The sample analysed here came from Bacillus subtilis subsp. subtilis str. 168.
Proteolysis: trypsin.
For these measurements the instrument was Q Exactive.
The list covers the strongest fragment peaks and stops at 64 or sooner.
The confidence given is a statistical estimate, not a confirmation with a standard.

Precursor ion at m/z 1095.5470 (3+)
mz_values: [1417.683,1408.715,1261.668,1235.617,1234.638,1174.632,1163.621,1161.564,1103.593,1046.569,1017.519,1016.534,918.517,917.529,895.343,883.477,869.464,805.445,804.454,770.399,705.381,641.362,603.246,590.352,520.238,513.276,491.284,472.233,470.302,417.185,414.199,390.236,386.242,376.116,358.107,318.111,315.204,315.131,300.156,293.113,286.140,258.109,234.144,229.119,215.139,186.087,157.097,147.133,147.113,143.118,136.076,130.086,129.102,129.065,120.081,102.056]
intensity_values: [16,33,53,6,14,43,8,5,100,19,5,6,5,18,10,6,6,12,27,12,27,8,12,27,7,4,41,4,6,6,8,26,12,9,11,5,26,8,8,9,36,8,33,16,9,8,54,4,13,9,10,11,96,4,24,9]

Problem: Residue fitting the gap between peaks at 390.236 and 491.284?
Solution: Taking the difference yields 101.048, in agreement with threonine (T), residue mass 101.048.

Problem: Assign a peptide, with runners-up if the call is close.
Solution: GVEMDAYEVGQEVKVEIFSAGEIVDVTGVSK (confidence 99%)

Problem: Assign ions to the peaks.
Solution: 102.056 immonium E, 120.081 immonium F, 129.065 internal AG, 129.102 a2+, 130.086 y1-NH3+, 136.076 immonium Y, 147.113 y1+, 157.097 b2+, 186.087 internal GQ, 229.119 internal VE, 234.144 y2+, 258.109 internal QE, 286.140 b3+, 293.113 internal YE, 300.156 internal GEI, 315.131 internal GQE, 315.204 y3-H2O+, 318.111 internal MDA, 358.107 internal EMD-H2O, 376.116 internal EMD, 390.236 y4+, 414.199 internal EVGQ, 417.185 b4+, 491.284 y5+, 590.352 y6+, 603.246 b6+, 705.381 y7+, 804.454 y8+, 895.343 b8+, 917.529 y9+, 1046.569 y10+, 1103.593 y11+, 1174.632 y12+, 1261.668 y13+, 1408.715 y14+

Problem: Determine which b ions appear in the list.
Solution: b2, b3, b4, b6 and b8.

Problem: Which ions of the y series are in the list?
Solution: y1, y2, y4, y5, y6, y7, y8, y9, y10, y11, y12, y13 and y14.